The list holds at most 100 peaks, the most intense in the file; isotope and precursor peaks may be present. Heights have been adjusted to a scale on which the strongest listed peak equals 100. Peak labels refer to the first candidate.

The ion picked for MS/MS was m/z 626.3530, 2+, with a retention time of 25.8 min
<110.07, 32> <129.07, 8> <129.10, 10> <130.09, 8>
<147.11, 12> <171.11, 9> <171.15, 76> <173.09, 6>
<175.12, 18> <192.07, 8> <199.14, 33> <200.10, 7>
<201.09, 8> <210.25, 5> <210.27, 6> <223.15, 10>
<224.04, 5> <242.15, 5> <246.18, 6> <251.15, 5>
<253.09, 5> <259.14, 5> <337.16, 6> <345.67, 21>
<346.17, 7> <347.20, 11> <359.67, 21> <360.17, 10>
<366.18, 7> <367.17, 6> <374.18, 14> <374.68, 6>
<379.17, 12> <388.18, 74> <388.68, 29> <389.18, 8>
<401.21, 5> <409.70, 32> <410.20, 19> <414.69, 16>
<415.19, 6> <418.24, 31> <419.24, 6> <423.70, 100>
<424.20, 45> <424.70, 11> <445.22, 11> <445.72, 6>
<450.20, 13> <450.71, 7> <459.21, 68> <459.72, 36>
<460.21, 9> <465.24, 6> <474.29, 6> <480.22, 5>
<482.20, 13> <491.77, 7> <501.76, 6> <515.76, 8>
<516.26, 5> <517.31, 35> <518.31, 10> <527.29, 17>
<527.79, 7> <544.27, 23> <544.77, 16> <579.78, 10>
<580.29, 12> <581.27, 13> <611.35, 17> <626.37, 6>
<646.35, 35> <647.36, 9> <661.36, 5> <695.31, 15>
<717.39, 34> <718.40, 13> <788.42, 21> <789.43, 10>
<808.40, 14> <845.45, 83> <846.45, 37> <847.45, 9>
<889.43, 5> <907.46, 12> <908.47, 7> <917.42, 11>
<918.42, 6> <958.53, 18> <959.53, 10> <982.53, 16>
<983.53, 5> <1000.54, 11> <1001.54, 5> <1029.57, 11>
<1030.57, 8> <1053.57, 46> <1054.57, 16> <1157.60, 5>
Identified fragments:
| m/z | ion |
|---|---|
| 147.11 | y1 +K |
| 246.18 | y2 +V |
| 474.29 | y4 +DI |
| 611.35 | y5 +H |
| 982.53 | y9 |
| 491.77 | y9++ |
| 1053.57 | y10 +A |
| 527.29 | y10++ |
| 199.14 | b2 +VV |
| 129.10 | y1-H2O |
| 130.09 | y1-NH3 |
| 171.15 | a2 |
| 366.18 | int(IHD) |
| 465.24 | int(HDIV) |
| 110.07 | Imm-H |
| 527.79 | y10++ iso1 |
| 983.53 | y9 iso1 |
| 1054.57 | y10 iso1 |
Match: VVAGSNIHDIVK
Chance of being right: 90%
Monoisotopic mass: 1250.6983 Da; Intensity explained: 20%; Backbone bonds with an ion: 6 of 11; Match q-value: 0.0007; Measured neutral mass: 1250.691 Da; Stretches of unproven order: G4-I7, D9-I10
Apparently also in the isolation window: AGTHDVHGAALGAAEVAATR, charge 3, m/z 625.65; its peaks: b2 129.07, y1 175.12, y3 347.20, b4 367.17, y4 418.24, b5 482.20, y5 517.31, b6 581.27, y6 646.35, y7 717.39, y8 788.42, y9 845.45, b10 917.42, y10 958.53, y11 1029.57

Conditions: Proteins were subjected to digestion with trypsin. Mass spectrometer: Q Exactive HF.